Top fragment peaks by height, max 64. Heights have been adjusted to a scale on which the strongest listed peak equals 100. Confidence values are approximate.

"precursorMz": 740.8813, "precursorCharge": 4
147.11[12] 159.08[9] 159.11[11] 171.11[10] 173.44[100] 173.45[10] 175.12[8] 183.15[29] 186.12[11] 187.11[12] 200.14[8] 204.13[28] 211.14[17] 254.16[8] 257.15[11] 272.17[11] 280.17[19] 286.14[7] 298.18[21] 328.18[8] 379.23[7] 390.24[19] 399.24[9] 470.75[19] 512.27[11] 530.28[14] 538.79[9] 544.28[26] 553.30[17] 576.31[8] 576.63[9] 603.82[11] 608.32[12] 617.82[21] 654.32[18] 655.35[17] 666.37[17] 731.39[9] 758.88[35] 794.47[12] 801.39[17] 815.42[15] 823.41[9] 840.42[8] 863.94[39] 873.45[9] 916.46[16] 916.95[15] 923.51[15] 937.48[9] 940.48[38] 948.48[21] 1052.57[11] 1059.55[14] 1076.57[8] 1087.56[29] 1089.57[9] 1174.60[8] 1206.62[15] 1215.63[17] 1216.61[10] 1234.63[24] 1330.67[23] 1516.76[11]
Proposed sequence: SAKPRDGIDFFPLSVDYEEKLYSVGK, 99%
Modified residues: none; Chemical formula: C136H206N32O42; Theoretical neutral mass: 2959.4967 Da; Precursor mass error: -0.2 ppm; Matched intensity: 65%; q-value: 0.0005; Protein: Polyribonucleotide nucleotidyltransferase (pnp, Q18BI4); Location: 47-72; Species: Clostridioides difficile; Observed mass: 2959.496 Da
Peaks accounted for:
147.11[12] [y1+] 159.08[9] [b2+] 159.11[11] [unassigned] 171.11[10] [int GI] 173.44[100] [unassigned] 173.45[10] [unassigned] 175.12[8] [unassigned] 183.15[29] [int PL-CO] 186.12[11] [y2-H2O+] 187.11[12] [y2-NH3+] 200.14[8] [int AK] 204.13[28] [y2+] 211.14[17] [int PL] 254.16[8] [int PR] 257.15[11] [unassigned] 272.17[11] [unassigned] 280.17[19] [int PLS-H2O] 286.14[7] [int DGI] 298.18[21] [int PLS] 328.18[8] [b6++] 379.23[7] [unassigned] 390.24[19] [y4+] 399.24[9] [unassigned] 470.75[19] [b9++] 512.27[11] [int PLSVD] 530.28[14] [unassigned] 538.79[9] [unassigned] 544.28[26] [b10++] 553.30[17] [y5+] 576.31[8] [y15+++] 576.63[9] [unassigned] 603.82[11] [unassigned] 608.32[12] [y10++] 617.82[21] [b11++] 654.32[18] [int PRDGID] 655.35[17] [b6+] 666.37[17] [y6+] 731.39[9] [unassigned] 758.88[35] [y13++] 794.47[12] [y7+] 801.39[17] [unassigned] 815.42[15] [y14++] 823.41[9] [unassigned] 840.42[8] [unassigned] 863.94[39] [y15++] 873.45[9] [b16++] 916.46[16] [unassigned] 916.95[15] [unassigned] 923.51[15] [y8+] 937.48[9] [y16++] 940.48[38] [b9+] 948.48[21] [unassigned] 1052.57[11] [y9+] 1059.55[14] [unassigned] 1076.57[8] [unassigned] 1087.56[29] [b10+] 1089.57[9] [unassigned] 1174.60[8] [unassigned] 1206.62[15] [unassigned] 1215.63[17] [y10+] 1216.61[10] [b11-H2O+] 1234.63[24] [b11+] 1330.67[23] [y11+] 1516.76[11] [y13+]

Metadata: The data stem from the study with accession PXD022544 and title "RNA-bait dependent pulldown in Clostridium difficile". The sample was taken from Clostridioides difficile 630. Recorded for this sample: strain: 630; material: cell lysate; extract: RNA-bait pull-down eluate (streptavidin beads). Enzyme: trypsin. Instrument: Orbitrap Fusion (fragmentation by HCD).